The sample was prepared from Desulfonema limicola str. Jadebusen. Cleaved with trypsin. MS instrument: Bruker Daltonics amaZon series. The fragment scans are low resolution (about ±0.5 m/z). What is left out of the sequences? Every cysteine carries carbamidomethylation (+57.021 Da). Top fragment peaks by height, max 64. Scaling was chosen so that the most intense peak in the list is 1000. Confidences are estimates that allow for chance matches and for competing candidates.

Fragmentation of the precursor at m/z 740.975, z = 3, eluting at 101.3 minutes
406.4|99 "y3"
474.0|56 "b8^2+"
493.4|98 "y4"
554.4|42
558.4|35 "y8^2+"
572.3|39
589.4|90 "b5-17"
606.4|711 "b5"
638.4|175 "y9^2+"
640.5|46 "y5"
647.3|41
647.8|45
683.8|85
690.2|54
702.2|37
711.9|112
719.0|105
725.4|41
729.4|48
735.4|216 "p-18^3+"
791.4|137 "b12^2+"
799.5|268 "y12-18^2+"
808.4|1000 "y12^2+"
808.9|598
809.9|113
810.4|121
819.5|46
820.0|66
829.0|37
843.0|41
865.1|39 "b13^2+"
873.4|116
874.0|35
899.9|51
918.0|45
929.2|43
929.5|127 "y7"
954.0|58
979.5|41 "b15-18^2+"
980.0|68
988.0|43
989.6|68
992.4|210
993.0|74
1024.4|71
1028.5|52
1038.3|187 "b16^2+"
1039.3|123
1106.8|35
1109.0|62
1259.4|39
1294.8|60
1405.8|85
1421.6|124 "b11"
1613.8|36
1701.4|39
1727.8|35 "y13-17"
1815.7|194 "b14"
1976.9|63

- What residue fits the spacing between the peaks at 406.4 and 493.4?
  Gap 87.0: serine (S), residue mass 87.0.

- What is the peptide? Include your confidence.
  AYNQEPDQCWECFSCVK, 0.99

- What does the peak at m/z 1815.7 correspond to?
  m/z 1815.7 is assigned as b14, that is, the first 14 residues (AYNQEPDQCWECFS), charge 1+.